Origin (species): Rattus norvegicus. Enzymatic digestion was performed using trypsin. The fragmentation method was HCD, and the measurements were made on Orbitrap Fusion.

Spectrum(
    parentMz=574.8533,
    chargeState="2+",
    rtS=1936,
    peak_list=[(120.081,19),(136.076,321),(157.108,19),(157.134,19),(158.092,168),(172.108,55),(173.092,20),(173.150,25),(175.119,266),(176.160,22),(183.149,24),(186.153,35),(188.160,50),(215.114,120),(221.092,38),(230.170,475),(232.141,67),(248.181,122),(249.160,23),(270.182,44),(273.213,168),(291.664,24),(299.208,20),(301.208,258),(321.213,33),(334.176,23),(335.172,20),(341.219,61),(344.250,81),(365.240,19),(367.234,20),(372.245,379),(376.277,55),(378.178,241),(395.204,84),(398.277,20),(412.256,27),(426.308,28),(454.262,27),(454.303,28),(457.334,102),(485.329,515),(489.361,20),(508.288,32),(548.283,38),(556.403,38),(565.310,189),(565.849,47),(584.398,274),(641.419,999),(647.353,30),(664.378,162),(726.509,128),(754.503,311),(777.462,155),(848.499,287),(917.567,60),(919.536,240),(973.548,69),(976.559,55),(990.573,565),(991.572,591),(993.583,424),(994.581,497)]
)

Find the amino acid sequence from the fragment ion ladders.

Precursor: m/z 574.8533; charge: 2+; neutral mass: 1147.692 Da.

Beginning at water plus a proton (19.018), read the y ions from the C-terminus:
y1 175.119: +156.101 = R
y2 232.141: +57.022 = G
y3 395.204: +163.063 = Y
y4 508.288: +113.084 = L/I
y5 565.310: +57.022 = G
y6 664.378: +99.068 = V
y7 777.462: +113.084 = L/I
y8 848.499: +71.037 = A
Mass difference, last y ion to MH+: 300.20 = A with the terminal +229.16

Here is the b series, read from the N-terminus and starting from a proton (1.007):
b1 301.208: +300.201 = A with the terminal +229.16
b2 372.245: +71.037 = A
b3 485.329: +113.084 = L/I
b4 584.398: +99.069 = V
b5 641.419: +57.021 = G
b6 754.503: +113.084 = L/I
b7 917.567: +163.064 = Y
From the final b ion to the full peptide (MH+, water subtracted): 213.12 = a gap (could be G + R, or N + V, in either order)

Matched peptide: (tmt)-AALVGIYGR. Calculated mass: 1147.692 Da. These steps cannot tell L from I.

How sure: 0.99
Assigned peaks:
- 136.076: imm Y
- 157.108: y1-H2O
- 158.092: y1-NH3
- 175.119: y1
- 215.114: y2-NH3
- 221.092: int(YG)
- 230.170: intact tag
- 232.141: y2
- 270.182: int(LVG)
- 273.213: a1
- 301.208: b1
- 334.176: int(GIY)
- 341.219: int(ALVG)
- 344.250: a2
- 372.245: b2
- 378.178: y3-NH3
- 395.204: y3
- 457.334: a3
- 485.329: b3
- 508.288: y4
- 548.283: y5-NH3
- 556.403: a4
- 565.310: y5
- 565.849: p-H2O^2+
- 584.398: b4
- 641.419: b5
- 647.353: y6-NH3
- 664.378: y6
- 726.509: a6
- 754.503: b6
- 777.462: y7
- 848.499: y8
- 917.567: b7